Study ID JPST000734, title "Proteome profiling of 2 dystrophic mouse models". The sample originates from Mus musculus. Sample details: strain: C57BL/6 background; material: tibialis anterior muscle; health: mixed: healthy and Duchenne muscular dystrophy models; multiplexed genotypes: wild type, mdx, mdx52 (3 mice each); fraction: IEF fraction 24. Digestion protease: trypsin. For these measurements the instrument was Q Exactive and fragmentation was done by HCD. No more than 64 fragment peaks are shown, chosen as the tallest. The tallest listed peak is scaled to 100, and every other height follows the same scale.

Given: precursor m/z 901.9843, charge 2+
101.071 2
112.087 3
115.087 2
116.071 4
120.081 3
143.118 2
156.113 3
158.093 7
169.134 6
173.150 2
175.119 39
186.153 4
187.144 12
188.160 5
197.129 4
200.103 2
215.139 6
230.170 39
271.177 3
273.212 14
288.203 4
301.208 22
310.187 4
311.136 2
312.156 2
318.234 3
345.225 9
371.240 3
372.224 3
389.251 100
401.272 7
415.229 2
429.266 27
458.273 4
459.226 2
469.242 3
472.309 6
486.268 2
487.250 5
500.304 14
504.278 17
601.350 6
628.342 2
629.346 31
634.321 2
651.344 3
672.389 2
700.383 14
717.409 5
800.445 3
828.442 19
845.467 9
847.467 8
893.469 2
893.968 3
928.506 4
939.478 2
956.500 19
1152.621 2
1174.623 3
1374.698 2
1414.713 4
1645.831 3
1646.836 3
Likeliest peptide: [+229.1629]-AQAEAQQPVFN[+0.9840]TLR, confident, 99%
Mods: a TMT 6/10/11-plex tag on the N-terminus and deamidation on N11
Formula: C76[13C]4H128N21[15N]O25
Monoisotopic mass: 1801.9526 Da
Precursor error: +0.8 ppm
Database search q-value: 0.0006
Protein: Plectin (Plec, Q9QXS1)
Residues the ladder does not order: P8-V9
What each peak is: 101.071 (imm Q); 112.087 (imm R-NH3); 120.081 (imm F); 158.093 (y1-NH3); 169.134 (int. PV-CO); 175.119 (y1); 187.144 (int. TL-CO); 197.129 (int. PV); 200.103 (int. QA); 215.139 (int. TL); 230.170 (tag ion); 271.177 (y2-NH3); 273.212 (a1); 288.203 (y2); 301.208 (b1); 371.240 (y3-H2O); 372.224 (y3-NH3); 389.251 (y3); 401.272 (a2); 415.229 (y7-H2O 2+); 429.266 (b2); 459.226 (int. PVFN[+0.9840]); 472.309 (a3); 486.268 (y4-H2O); 487.250 (y4-NH3); 500.304 (b3); 504.278 (y4); 601.350 (a4); 629.346 (b4); 634.321 (y5-NH3); 651.344 (y5); 672.389 (a5); 700.383 (b5); 800.445 (a6); 828.442 (b6); 847.467 (y7); 893.469 (precursor-NH3 2+); 893.968 (precursor-NH3 2+ isotope); 928.506 (a7); 939.478 (b7-NH3); 956.500 (b7); 1152.621 (b9); 1174.623 (y10); 1374.698 (y12); 1414.713 (b11)